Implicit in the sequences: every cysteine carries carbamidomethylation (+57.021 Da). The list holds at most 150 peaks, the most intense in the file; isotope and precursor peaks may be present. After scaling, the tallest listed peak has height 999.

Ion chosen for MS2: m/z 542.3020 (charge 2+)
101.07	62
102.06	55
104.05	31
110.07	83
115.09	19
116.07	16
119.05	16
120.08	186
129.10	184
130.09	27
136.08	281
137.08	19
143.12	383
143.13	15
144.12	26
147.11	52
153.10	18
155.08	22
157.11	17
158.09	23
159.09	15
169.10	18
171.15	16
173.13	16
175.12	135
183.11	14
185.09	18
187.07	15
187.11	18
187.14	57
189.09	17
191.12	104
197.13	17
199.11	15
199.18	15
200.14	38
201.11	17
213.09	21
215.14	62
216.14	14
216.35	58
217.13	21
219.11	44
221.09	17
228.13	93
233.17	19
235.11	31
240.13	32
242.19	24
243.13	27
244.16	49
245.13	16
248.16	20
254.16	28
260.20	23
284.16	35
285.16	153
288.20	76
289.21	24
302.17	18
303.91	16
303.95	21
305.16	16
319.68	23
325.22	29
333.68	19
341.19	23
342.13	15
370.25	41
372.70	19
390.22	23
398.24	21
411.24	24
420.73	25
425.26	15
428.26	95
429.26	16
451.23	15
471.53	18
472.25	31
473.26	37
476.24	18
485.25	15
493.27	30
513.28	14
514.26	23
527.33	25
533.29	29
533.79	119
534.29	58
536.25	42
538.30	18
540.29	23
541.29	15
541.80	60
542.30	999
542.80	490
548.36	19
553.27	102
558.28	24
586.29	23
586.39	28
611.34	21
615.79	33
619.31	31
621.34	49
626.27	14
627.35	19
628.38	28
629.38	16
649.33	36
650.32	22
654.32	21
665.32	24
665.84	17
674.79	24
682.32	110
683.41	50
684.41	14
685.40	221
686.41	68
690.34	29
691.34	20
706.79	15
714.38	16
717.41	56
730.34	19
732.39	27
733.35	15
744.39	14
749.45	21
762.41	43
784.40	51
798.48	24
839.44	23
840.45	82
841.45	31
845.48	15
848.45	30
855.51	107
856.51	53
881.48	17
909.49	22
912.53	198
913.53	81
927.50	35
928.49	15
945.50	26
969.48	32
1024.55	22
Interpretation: RSYEIIFR [99%]
Mods: none; Elemental formula: C50H78N14O13; Mass error: +2.0 ppm; Share of listed intensity explained: 36%; Measured neutral mass: 1082.589 Da; Residues the ladder does not order: Y3-E4
Peaks accounted for:
175.12: y1
548.36: y4
840.45: y6
927.50: y7
536.25: b4
649.33: b5
762.41: b6
909.49: b7
157.11: y1-H2O
158.09: y1-NH3
305.16: y2-NH3
621.34: a5
533.29: precursor-H2O^2
533.79: precursor-NH3^2
542.30: precursor^2
102.06: immonium E
120.08: immonium F
136.08: immonium Y
137.08: immonium Y 13C
534.29: precursor-NH3^2 13C
542.80: precursor^2 13C
841.45: y6 13C
Likely also present: RPSPDEPMTNLELK, charge 3, m/z 542.94; its peaks: y1 147.11, b2 254.16, y2 260.20, b3 341.19, b5 553.27, b6 682.32, y6 717.41, y7 848.45

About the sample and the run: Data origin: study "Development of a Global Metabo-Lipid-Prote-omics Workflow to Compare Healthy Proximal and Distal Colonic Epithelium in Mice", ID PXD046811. Organism: Mus musculus. Proteolysis: trypsin. Fragment spectra were generated by HCD and measured on Q Exactive HF-X.